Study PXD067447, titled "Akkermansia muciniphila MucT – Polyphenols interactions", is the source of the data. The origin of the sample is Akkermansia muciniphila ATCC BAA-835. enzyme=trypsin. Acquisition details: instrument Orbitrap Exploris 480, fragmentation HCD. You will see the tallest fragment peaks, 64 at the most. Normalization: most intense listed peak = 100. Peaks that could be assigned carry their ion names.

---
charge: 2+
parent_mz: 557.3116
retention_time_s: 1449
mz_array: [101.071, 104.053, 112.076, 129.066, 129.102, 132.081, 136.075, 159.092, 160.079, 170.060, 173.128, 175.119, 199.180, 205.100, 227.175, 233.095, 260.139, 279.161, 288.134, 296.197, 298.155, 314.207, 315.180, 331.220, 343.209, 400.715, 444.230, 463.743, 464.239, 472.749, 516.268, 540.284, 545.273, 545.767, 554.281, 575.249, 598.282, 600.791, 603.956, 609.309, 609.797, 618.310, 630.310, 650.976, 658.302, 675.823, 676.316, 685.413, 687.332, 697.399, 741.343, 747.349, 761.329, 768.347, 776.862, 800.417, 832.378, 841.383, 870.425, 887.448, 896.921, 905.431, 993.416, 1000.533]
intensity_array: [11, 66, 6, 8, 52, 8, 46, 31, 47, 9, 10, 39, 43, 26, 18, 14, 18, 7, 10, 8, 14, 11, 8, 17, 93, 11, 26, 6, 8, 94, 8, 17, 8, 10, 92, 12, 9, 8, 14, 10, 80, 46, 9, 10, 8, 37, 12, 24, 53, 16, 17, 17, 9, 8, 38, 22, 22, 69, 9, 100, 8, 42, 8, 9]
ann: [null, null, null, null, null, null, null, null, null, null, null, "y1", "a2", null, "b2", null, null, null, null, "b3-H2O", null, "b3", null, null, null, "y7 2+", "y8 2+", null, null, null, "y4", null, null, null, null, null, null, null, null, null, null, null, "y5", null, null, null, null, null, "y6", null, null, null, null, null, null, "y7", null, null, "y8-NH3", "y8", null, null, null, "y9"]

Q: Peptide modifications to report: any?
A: None to report.

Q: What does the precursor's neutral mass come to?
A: Subtract 1.00728 from the m/z and multiply the result by 2: 1112.609 Da.

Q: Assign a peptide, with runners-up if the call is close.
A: LLSLGNGFHR
Conf.: very high, 99%
Lower-ranked matches: nothing close
Probable second peptide in the scan: MTWKEAMDQYGSDKPERR [z=4] - 233.095 b2 | 331.220 y2 | 676.316 b5 | 685.413 y5 | 747.349 b6 | 993.416 b8